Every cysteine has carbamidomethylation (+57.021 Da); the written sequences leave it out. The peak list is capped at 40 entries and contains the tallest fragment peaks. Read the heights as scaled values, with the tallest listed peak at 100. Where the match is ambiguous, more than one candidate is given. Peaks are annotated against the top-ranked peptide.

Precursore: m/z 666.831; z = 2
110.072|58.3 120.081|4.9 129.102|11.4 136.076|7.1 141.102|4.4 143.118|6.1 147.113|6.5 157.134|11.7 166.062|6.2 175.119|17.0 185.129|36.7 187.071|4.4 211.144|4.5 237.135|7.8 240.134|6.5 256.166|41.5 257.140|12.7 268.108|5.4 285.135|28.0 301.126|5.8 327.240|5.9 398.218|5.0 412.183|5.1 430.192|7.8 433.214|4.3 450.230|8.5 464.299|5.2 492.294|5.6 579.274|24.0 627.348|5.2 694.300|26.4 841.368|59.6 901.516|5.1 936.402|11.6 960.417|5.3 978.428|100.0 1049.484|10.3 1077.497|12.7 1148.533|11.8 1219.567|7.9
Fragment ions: 175.12: y1, 450.23: y4, 579.27: y5, 694.30: y6, 841.37: y7, 978.43: y8, 1077.50: y9, 1148.53: y10, 1219.57: y11, 185.13: b2, 256.17: b3, 492.29: b5, 412.18: y7-H2O^2, 960.42: y8-H2O, 433.21: b8-H2O^2, 157.13: a2, 464.30: a5, 237.14: internal-VH, 257.14: internal-HF-CO, 285.14: internal-HF, 110.07: immonium H, 120.08: immonium F
Match: LAAVHFDESTSR (99%)
Bond coverage: 9 of 11 | Neutral mass: 1331.647 Da | Residues the ladder does not order: S9-S11

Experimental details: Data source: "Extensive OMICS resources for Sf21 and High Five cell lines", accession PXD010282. Organisms in this study: Spodoptera frugiperda and Trichoplusia ni. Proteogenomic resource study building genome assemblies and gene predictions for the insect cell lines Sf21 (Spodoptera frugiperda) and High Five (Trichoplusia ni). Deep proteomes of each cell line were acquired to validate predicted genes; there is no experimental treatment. Cleaved with trypsin. These are deconvoluted peaks, so an ion of higher charge, the precursor included, can appear at its 1+ m/z.